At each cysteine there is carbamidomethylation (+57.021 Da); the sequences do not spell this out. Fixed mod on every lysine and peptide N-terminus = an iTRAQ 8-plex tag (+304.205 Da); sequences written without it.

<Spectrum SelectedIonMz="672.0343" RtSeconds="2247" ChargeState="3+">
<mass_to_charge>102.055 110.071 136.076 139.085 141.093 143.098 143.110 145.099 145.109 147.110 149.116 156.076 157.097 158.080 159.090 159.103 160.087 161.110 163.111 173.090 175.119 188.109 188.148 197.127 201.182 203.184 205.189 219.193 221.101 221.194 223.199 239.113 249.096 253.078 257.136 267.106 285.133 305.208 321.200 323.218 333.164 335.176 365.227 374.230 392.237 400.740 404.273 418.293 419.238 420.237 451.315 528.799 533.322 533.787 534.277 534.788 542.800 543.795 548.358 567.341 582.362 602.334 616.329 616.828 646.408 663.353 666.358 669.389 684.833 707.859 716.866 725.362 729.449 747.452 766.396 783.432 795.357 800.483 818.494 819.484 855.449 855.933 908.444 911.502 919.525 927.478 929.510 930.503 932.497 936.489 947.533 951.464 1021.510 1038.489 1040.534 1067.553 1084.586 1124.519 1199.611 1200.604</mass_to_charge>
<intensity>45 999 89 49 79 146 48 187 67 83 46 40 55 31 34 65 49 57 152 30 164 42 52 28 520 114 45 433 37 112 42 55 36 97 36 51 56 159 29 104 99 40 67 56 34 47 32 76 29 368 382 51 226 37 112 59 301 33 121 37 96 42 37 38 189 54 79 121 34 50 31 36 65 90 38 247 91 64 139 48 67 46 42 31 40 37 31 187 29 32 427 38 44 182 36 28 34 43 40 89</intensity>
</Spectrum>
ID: DIITAEHFNSMK
Assignment confidence: confident, 99%
Modified residues: only the fixed ones; Calculated mass: 2013.0815 Da; Precursor error: -0.2 ppm; Share of listed intensity explained: 48%; Cleavages seen: 11 of 11; Residues whose order the peaks leave open: none
Peak assignments: 110.071 is imm H, 947.533 is b6, 451.315 is y1, 420.237 is b1, 542.800 is b7 2+, 783.432 is y4, 533.322 is b2, 646.408 is b3, 930.503 is y5, 818.494 is b5, 669.389 is y3, 534.277 is y6 2+, 582.362 is y2, 747.452 is b4, 666.358 is precursor-NH3 3+, 729.449 is b4-H2O, 800.483 is b5-H2O, 285.133 is internal HF, 239.113 is internal EH-CO, 267.106 is internal EH, 707.859 is b10-H2O 2+, 102.055 is imm E, 616.828 is b8 2+ 13C, 766.396 is y4-NH3, 533.787 is b7-H2O 2+, 616.329 is b8 2+, 249.096 is internal EH-H2O, 1084.586 is b7, 929.510 is b6-H2O, 716.866 is b10 2+, 173.090 is internal TA, 1067.553 is y6

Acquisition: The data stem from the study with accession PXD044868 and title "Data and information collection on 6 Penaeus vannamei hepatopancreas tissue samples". Sample: Penaeus vannamei. Sample conditions: material: hepatopancreas; treatment: white spot syndrome virus infection; time: 12 h post infection. Proteolysis: trypsin. Instrument | Q Exactive HF.